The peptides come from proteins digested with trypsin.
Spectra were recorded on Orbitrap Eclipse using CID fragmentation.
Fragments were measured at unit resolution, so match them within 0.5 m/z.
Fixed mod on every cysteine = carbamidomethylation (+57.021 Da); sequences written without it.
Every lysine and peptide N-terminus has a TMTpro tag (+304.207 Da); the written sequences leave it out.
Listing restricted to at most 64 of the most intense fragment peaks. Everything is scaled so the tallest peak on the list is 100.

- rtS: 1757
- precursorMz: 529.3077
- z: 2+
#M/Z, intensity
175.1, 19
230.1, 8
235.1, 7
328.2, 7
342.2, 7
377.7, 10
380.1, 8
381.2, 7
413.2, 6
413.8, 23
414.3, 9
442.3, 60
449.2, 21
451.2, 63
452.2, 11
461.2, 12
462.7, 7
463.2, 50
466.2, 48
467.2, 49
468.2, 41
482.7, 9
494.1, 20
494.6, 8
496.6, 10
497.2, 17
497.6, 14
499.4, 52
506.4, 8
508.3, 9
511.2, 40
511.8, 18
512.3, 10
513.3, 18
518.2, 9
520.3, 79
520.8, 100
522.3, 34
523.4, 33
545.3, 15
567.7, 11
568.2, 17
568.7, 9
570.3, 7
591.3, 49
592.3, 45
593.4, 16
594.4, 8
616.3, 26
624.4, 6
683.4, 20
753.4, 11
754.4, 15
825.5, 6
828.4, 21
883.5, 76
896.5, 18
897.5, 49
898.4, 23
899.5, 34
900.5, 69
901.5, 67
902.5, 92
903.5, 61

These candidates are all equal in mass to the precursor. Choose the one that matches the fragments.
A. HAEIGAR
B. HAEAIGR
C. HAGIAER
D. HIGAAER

Candidate C: HAGIAER. b and y ion matches: 6 for A, 7 for B, 11 for C and 8 for D.

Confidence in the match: high, 95%
Annotated peaks:
* 175.1 = y1
* 342.2 = b4^2+
* 414.3 = a1
* 442.3 = b1
* 513.3 = b2
* 520.3 = prec-H2O^2+
* 545.3 = y5
* 570.3 = b3
* 616.3 = y6
* 683.4 = b4
* 754.4 = b5
* 883.5 = b6